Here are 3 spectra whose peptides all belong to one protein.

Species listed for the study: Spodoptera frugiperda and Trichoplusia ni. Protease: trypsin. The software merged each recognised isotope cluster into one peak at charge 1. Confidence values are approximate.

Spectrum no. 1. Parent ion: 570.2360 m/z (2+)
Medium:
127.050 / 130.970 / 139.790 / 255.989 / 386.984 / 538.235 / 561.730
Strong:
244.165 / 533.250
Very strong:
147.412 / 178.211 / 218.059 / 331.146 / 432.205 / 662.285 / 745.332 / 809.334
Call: C(cam)GLM(ox)ETPC(cam)R - 99%
Fragment ions: {"y6": 809.334, "y5": 662.285, "b3": 331.146, "b2": 218.059, "y3": 432.205, "y6-CH4SO": 745.332, "y4": 533.250, "parent-NH3²⁺": 561.730, "parent-CH4SO²⁺": 538.235}

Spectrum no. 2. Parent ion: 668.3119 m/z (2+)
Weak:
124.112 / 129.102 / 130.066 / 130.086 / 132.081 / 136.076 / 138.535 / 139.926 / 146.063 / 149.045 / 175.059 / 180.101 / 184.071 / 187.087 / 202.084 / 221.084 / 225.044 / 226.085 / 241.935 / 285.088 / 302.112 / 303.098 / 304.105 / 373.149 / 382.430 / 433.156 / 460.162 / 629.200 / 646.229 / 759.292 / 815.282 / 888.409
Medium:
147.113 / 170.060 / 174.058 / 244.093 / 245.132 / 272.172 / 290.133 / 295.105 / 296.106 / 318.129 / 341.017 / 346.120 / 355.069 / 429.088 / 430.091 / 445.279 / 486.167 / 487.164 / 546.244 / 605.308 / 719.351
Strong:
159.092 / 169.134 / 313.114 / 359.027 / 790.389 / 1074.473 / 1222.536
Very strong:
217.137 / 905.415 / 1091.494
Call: IMWDANC(cam)NALK - 99%
Fragment ions: {"y9": 1091.494, "y8": 905.415, "a2": 217.137, "y7": 790.389, "imm(W)": 159.092, "y9-NH3": 1074.473, "y10": 1222.536, "y6": 719.351, "b2": 245.132, "y5": 605.308, "internal MW-CO": 290.133, "y4": 445.279, "internal ANC(cam)": 346.120, "b4": 546.244, "internal MW": 318.129, "y1": 147.113, "internal MWD": 433.156, "internal ANC(cam)N": 460.162, "internal WD": 302.112, "y1-H2O": 129.102, "internal WDA": 373.149, "y1-NH3": 130.086}

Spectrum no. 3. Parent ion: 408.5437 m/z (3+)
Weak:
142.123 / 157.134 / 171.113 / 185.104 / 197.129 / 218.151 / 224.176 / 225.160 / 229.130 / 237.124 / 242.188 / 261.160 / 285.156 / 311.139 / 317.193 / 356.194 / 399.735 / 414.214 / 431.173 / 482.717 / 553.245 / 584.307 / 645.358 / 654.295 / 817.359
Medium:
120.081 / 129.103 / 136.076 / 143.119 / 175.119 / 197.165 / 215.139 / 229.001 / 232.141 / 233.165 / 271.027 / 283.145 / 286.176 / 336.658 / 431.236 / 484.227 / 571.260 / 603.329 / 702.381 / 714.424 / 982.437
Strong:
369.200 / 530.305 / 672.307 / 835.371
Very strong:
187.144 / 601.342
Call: KLFYTSDHGR - 99%
Fragment ions: {"y6": 672.307, "y7": 835.371, "y3": 369.200, "y5": 571.260, "imm(Y)": 136.076, "imm(F)": 120.081, "y8": 982.437, "y1": 175.119, "y4": 484.227, "y2": 232.141, "y6²⁺": 336.658, "y6-H2O": 654.295, "y7-H2O": 817.359, "y3²⁺": 185.104, "y8-H2O²⁺": 482.717, "b2-H2O": 224.176, "b2-NH3": 225.160, "b2": 242.188, "y5-H2O": 553.245}

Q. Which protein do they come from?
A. Sortilin-related receptor (LOC113495973, A0A7E5VR08, Trichoplusia ni).